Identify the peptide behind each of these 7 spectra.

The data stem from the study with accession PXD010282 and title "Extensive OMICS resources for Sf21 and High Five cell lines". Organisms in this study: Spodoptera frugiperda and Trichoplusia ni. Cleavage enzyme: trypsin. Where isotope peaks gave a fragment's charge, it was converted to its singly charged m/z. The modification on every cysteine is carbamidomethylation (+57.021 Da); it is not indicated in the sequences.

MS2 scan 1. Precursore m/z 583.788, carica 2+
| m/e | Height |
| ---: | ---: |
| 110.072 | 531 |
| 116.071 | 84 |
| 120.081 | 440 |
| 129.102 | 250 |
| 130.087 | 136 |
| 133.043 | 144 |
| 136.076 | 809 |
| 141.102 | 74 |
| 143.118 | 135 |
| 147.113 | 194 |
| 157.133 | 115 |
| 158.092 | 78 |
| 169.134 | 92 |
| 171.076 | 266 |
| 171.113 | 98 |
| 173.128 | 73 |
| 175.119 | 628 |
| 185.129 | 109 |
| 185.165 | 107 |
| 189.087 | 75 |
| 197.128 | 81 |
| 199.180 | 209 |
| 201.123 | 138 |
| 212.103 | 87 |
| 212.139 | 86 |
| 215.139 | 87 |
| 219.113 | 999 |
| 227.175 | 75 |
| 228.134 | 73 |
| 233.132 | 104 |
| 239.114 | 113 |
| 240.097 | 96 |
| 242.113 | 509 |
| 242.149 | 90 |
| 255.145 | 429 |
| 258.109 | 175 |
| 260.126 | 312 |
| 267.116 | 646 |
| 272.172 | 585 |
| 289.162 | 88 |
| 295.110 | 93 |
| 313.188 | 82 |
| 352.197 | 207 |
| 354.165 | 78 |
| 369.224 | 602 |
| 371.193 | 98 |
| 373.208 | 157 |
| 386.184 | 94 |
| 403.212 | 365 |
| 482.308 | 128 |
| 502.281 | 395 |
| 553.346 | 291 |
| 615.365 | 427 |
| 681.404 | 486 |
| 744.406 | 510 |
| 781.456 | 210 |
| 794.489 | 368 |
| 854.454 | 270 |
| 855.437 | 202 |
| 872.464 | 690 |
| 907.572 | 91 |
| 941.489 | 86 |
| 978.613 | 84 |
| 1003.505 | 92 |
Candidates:
1) YMQELVMPR (0.99)
Modifications: none | Backbone bonds with an ion: 8 of 8 | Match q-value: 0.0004
Identified fragments:
y1 175.119
y2 272.172
y3 403.212
y4 502.281
y5 615.365
y6 744.406
y7 872.464
y8 1003.505
b2 295.110
y1-NH3 158.092
y2-NH3 255.145
y3-NH3 386.184
y7-H2O 854.454
y7-NH3 855.437
a2 267.116
int QE-H2O 240.097
int QE 258.109
int QEL 371.193
immonium Y 136.076

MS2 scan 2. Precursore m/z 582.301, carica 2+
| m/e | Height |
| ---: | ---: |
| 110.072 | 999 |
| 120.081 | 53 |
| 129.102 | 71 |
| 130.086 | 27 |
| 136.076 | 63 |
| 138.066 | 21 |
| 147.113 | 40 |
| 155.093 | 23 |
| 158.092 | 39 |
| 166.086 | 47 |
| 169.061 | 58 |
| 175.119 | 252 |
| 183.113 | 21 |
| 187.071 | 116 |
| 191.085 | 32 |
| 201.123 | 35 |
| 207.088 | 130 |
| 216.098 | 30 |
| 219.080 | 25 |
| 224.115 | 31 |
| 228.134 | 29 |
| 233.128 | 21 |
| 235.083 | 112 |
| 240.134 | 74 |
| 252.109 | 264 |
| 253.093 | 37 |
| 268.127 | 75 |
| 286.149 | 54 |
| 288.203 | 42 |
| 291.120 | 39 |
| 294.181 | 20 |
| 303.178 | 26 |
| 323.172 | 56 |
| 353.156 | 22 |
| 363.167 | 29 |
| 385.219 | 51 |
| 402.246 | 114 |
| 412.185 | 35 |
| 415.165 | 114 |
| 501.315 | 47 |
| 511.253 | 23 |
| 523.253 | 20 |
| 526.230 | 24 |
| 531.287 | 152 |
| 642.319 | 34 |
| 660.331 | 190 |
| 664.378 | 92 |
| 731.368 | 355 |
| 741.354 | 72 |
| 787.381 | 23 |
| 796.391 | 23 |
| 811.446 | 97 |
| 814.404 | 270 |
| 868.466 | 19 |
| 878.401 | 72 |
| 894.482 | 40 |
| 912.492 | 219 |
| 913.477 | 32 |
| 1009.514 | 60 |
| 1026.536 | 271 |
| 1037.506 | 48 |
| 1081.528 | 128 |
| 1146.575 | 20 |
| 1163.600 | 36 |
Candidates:
1) HNTFYVVQR (0.99)
Modifications: none | Backbone bonds with an ion: 8 of 8 | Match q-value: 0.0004
Identified fragments:
y1 175.119
y2 303.178
y3 402.246
y4 501.315
y5 664.378
y6 811.446
y7 912.492
y8 1026.536
b2 252.109
b3 353.156
y1-NH3 158.092
y2-NH3 286.149
y3-NH3 385.219
y7-H2O 894.482
y8-NH3 1009.514
b2-NH3 235.083
a2 224.115
prec 1163.600
int NT 216.098
int VQ 228.134
int NTF 363.167
int TFY 412.185
int TFYV 511.253
int NTFY 526.230
immonium H 110.072
immonium F 120.081
immonium Y 136.076

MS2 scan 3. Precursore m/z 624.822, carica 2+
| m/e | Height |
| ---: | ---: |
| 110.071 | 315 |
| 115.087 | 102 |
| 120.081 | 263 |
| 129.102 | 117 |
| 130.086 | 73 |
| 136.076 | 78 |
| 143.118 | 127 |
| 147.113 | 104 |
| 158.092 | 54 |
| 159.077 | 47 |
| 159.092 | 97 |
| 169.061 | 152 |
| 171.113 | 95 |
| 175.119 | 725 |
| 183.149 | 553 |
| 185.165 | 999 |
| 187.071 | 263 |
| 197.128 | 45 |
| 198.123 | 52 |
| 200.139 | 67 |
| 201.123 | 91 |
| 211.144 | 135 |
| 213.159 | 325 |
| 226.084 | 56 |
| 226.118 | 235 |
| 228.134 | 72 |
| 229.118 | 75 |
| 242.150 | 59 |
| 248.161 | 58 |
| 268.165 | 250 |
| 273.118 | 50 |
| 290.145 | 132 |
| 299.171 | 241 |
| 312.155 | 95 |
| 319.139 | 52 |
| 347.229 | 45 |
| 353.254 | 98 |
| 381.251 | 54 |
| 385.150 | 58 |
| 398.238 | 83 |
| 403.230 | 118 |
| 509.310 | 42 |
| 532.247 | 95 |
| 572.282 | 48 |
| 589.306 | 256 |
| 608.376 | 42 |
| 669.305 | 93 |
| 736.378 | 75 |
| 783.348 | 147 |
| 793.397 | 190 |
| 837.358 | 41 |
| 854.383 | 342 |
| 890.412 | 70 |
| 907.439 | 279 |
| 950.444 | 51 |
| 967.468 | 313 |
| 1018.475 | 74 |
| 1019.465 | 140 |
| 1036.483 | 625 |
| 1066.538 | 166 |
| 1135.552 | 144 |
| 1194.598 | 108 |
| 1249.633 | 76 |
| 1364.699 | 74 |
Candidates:
1) IVENGFWIDR (0.99)
Modifications: none | Backbone bonds with an ion: 9 of 9 | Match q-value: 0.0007
Identified fragments:
y1 175.119
y2 290.145
y3 403.230
y4 589.306
y5 736.378
y6 793.397
y7 907.439
y8 1036.483
y9 1135.552
b2 213.159
y1-NH3 158.092
y2-NH3 273.118
y4-NH3 572.282
y7-NH3 890.412
y8-H2O 1018.475
y8-NH3 1019.465
a2 185.165
int VE-CO 201.123
int VE 229.118
int NGF 319.139
immonium F 120.081
immonium W 159.092

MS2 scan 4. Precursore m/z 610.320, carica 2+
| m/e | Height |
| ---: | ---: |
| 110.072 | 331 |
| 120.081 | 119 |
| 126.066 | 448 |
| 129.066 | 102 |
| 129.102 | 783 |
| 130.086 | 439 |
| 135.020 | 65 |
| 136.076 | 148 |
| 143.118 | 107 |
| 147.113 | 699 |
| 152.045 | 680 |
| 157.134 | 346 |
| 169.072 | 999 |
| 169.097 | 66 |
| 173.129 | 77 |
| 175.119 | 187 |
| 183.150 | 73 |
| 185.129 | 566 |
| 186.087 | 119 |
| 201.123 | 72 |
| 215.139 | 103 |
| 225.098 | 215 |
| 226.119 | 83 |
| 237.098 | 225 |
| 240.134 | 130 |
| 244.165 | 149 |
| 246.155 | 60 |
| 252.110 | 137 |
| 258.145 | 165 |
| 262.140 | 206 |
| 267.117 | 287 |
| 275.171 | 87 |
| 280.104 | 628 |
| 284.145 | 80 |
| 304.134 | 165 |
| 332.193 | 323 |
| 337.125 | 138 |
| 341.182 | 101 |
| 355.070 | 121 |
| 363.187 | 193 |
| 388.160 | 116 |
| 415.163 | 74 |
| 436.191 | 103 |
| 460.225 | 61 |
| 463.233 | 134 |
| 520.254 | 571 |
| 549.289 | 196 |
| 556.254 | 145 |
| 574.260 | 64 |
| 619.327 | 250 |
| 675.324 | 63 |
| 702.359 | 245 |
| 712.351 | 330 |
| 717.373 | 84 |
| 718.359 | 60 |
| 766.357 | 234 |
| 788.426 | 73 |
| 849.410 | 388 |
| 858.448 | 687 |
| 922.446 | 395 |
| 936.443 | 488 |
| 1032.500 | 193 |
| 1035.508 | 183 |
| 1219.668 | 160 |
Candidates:
1) IAVSHYSVTDK (0.99)
Modifications: none | Backbone bonds with an ion: 8 of 10 | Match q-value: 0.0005
Identified fragments:
y1 147.113
y2 262.140
y3 363.187
y5 549.289
y6 712.351
y7 849.410
y8 936.443
y9 1035.508
b2 185.129
y1-H2O 129.102
y1-NH3 130.086
a2 157.134
int AVS-H2O 240.134
int AVS 258.145
int SHY 388.160
immonium H 110.072
immonium Y 136.076

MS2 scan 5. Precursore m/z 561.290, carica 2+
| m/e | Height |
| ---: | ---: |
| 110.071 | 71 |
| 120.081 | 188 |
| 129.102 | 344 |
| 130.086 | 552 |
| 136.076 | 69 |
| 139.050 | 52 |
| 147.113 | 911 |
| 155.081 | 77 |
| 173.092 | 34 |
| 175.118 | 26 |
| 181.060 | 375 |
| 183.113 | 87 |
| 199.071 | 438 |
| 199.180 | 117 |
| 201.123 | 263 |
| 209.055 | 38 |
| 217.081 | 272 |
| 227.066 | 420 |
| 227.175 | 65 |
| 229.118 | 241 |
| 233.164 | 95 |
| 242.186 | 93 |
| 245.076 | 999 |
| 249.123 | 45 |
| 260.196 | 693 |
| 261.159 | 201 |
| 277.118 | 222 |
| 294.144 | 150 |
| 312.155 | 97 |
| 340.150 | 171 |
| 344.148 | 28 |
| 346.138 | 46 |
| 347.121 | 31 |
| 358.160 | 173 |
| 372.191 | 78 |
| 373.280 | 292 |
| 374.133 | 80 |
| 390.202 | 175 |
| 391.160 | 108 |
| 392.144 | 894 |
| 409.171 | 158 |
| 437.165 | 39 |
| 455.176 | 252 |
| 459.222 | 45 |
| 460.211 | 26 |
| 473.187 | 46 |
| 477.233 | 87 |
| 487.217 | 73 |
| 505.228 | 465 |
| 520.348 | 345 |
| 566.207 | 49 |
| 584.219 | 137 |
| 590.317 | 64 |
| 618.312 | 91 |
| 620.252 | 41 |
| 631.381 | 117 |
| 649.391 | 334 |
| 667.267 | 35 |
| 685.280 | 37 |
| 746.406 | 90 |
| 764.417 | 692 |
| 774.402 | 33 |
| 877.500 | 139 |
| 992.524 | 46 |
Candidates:
1) EDLDEFLIK (0.99)
Modifications: none | Backbone bonds with an ion: 8 of 8 | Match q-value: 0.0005
Identified fragments:
y1 147.113
y2 260.196
y3 373.280
y4 520.348
y5 649.391
y6 764.417
y7 877.500
y8 992.524
b2 245.076
b3 358.160
b4 473.187
y1-H2O 129.102
y1-NH3 130.086
y2-H2O 242.186
y5-H2O 631.381
y6-H2O 746.406
b2-H2O 227.066
b3-H2O 340.150
b4-H2O 455.176
b5-H2O 584.219
a2 217.081
int LI-CO 199.180
int DL-CO 201.123
int LI 227.175
int DL 229.118
int FL-CO 233.164
int EF-CO 249.123
int FL 261.159
int EF 277.118
int EFL-H2O 372.191
int DEF-H2O 374.133
int EFL 390.202
int DEF 392.144
int LDEF 505.228
immonium F 120.081

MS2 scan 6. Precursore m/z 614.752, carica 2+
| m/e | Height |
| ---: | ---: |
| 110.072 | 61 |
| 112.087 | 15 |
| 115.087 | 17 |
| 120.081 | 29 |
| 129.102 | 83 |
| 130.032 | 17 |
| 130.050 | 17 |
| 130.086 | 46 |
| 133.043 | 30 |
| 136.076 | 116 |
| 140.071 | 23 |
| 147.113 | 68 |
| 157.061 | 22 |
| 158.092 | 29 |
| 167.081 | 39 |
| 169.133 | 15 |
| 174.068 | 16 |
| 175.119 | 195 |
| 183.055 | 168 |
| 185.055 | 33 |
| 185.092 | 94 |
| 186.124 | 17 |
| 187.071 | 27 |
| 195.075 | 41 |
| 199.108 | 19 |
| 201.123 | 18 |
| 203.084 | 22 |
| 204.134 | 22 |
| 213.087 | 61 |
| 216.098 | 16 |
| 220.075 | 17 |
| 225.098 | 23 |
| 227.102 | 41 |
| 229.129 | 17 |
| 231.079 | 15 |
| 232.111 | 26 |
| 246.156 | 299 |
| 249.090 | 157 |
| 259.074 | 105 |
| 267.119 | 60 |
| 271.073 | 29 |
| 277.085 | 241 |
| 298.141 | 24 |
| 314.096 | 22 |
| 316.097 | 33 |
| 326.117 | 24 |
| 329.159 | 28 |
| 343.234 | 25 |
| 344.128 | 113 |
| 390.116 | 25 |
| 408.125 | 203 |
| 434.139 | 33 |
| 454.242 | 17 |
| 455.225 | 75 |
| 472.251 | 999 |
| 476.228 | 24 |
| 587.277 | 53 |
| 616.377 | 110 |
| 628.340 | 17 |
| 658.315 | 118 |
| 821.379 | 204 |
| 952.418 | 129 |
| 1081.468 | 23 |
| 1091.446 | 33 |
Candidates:
1) M(ox)EMYADPEAR (0.99)
Modifications: oxidation on M1 | Backbone bonds with an ion: 8 of 9 | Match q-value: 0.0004
Identified fragments:
y1 175.119
y2 246.156
y4 472.251
y5 587.277
y6 658.315
y7 821.379
y8 952.418
y9 1081.468
b2 277.085
b3 408.125
y1-NH3 158.092
y2-NH3 229.129
y4-H2O 454.242
y4-NH3 455.225
b2-CH4SO 213.087
b2-H2O 259.074
b3-CH4SO 344.128
b3-H2O 390.116
a2 249.090
int AD 187.071
int PE-CO 199.108
int PE 227.102
int PEA 298.141
immonium R-NH3 112.087
immonium Y 136.076

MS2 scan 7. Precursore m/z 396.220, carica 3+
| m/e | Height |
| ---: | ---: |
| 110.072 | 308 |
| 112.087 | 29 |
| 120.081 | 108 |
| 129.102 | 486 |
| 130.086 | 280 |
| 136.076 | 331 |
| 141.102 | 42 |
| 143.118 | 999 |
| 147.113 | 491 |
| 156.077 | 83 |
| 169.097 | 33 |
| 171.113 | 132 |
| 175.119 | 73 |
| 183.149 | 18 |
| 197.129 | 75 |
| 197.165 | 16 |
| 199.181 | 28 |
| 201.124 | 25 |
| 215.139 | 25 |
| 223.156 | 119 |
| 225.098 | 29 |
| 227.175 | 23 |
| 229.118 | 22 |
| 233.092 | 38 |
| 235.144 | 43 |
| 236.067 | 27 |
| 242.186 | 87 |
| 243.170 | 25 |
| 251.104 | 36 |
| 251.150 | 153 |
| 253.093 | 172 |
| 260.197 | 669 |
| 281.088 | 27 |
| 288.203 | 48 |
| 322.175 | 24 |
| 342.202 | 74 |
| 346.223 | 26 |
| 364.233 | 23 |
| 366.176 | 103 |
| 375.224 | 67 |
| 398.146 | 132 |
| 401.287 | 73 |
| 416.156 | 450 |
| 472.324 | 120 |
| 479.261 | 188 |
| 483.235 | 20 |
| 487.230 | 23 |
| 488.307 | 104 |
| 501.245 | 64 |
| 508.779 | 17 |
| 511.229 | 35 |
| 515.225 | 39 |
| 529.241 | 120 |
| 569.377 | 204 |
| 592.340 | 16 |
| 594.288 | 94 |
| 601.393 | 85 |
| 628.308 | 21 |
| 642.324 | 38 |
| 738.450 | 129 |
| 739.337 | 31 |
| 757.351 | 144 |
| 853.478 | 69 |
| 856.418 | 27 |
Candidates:
1) AVYDHIIDLK (0.99)
Modifications: none | Backbone bonds with an ion: 8 of 9 | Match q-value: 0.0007
Identified fragments:
y1 147.113
y2 260.197
y3 375.224
y4 488.307
y5 601.393
y6 738.450
y7 853.478
y8^2 508.779
b2 171.113
y1-H2O 129.102
y1-NH3 130.086
y2-H2O 242.186
y2-NH3 243.170
a2 143.118
int II-CO 199.181
int ID-CO 201.124
int HI-CO 223.156
int DH-CO 225.098
int II 227.175
int ID 229.118
int HI 251.150
int DH 253.093
int IID 342.202
int HII 364.233
int DHI 366.176
int YDH 416.156
int DHII 479.261
int VYDH 515.225
int YDHI 529.241
immonium H 110.072
immonium Y 136.076